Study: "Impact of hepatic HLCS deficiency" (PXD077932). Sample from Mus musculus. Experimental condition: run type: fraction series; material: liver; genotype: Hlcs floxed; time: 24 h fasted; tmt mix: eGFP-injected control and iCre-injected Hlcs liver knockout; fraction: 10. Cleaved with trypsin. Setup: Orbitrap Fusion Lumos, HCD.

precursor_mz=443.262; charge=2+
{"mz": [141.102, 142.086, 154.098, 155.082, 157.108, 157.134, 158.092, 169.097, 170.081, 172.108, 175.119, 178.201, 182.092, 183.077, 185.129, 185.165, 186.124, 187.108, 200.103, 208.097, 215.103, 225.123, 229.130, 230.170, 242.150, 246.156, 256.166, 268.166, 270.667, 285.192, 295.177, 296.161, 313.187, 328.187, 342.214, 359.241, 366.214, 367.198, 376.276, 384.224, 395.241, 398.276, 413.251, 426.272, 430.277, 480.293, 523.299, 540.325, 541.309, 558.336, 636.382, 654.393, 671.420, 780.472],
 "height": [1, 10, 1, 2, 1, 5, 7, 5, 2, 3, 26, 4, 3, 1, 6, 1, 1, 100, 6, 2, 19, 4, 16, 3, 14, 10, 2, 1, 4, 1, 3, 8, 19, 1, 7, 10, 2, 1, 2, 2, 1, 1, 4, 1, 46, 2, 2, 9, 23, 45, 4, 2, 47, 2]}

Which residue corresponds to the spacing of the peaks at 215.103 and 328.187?
For a gap of 113.084, the match is leucine or isoleucine (L/I), with residue mass 113.084.

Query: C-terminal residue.
R, that is, arginine.

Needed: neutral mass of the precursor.
A neutral mass of 884.509 Da follows from (m/z − 1.00728) × 2.

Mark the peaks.
a2 (187.108), y6 (671.420), y4 (430.277), y5 (558.336), y1 (175.119), y5-NH3 (541.309), b2 (215.103), int. LQA (313.187), y2-NH3 (229.130), int. LQ (242.150), y3 (359.241), y2 (246.156), y3-NH3 (342.214), y1-NH3 (158.092), int. AL (185.129), int. QA (200.103), int. AL-CO (157.134), y4-NH3 (413.251), int. QA-CO (172.108), int. ALA (256.166), int. QALA (384.224), y6-NH3 (654.393), int. LQAL (426.272), b3 (328.187), y1-H2O (157.108)

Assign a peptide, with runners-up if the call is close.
{"DVLQALAR": 0.99}

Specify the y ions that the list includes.
y1, y2, y3, y4, y5 and y6.